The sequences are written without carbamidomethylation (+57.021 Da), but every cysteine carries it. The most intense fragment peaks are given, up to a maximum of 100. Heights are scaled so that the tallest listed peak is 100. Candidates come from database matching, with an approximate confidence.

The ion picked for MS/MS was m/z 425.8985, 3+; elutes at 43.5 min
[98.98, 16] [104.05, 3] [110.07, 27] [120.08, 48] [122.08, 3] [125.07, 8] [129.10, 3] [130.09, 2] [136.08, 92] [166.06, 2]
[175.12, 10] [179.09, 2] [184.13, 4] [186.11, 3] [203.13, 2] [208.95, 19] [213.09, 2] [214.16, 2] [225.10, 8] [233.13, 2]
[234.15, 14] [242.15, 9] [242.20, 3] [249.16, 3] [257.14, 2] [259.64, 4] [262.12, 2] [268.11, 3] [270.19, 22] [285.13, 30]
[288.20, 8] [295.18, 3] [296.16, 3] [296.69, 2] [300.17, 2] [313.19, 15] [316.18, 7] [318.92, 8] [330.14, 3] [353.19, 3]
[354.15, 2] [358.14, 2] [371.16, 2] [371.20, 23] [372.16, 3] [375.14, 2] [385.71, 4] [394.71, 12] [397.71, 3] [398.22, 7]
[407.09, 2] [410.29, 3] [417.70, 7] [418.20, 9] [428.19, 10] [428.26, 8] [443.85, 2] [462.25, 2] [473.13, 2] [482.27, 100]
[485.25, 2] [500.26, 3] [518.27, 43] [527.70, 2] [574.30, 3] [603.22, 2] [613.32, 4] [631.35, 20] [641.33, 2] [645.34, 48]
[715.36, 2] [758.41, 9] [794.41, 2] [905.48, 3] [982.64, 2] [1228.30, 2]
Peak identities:
m/z 234.15: y2
m/z 371.20: y3
m/z 186.11: y3^2
m/z 518.27: y4
m/z 259.64: y4^2
m/z 631.35: y5
m/z 316.18: y5^2
m/z 794.41: y6
m/z 397.71: y6^2
m/z 270.19: b2
m/z 184.13: b3^2
m/z 482.27: b4
m/z 645.34: b5
m/z 758.41: b6
m/z 905.48: b7
m/z 129.10: y1-H2O
m/z 130.09: y1-NH3
m/z 353.19: y3-H2O
m/z 500.26: y4-H2O
m/z 175.12: b3-H2O^2
m/z 233.13: b4-NH3^2
m/z 242.20: a2
m/z 213.09: internal-PD
m/z 225.10: internal-HS
m/z 257.14: internal-FH-CO
m/z 285.13: internal-FH
m/z 354.15: internal-FHS-H2O
m/z 372.16: internal-FHS
m/z 398.22: internal-LFH
m/z 485.25: internal-LFHS
m/z 110.07: immonium H
m/z 120.08: immonium F
m/z 136.08: immonium Y
Top candidate: RLPDYLFHSK
Match confidence: very high, 99%
Lower-ranked matches: n/a
Modifications: none
Formula: C60H90N16O15
Monoisotopic mass: 1274.6772 Da
Precursor mass error: -2.7 ppm
Share of listed intensity explained: 73%
Organism: Synechocystis sp.
Neutral mass: 1274.674 Da
Order taken from the database: R1-L2, S9-K10

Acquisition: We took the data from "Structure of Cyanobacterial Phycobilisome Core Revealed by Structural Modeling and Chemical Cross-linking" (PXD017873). The sample is from Synechocystis sp. PCC 6803 substr. GT-S. Experimental condition: treatment: BS3 chemical cross-linking. The peptides result from digestion with trypsin. MS/MS acquired on Q Exactive HF.